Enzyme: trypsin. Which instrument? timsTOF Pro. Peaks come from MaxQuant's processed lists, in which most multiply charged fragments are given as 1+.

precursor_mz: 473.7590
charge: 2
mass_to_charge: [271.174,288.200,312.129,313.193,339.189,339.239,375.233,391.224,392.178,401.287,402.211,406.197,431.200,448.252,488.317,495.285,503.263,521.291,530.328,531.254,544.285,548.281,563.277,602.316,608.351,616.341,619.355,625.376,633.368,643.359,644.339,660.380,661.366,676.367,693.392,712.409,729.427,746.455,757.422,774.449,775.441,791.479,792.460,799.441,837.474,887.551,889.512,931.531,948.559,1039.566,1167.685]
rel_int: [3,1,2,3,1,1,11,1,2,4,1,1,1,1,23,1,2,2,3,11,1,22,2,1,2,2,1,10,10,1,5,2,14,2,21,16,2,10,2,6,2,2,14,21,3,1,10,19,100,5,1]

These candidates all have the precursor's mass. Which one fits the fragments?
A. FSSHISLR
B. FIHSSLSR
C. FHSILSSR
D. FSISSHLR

A, FSSHISLR. Match counts for b and y ions: 7 for A, 2 for B, 1 for C and 3 for D.

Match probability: 0.99
Marked peaks: y2 = 288.200; y3 = 375.233; y4 = 488.317; y5 = 625.376; y5^2 = 313.193; y6 = 712.409; y7 = 799.441; y2-NH3 = 271.174; y5-NH3 = 608.351; y7-H2O^2 = 391.224; internal SSH = 312.129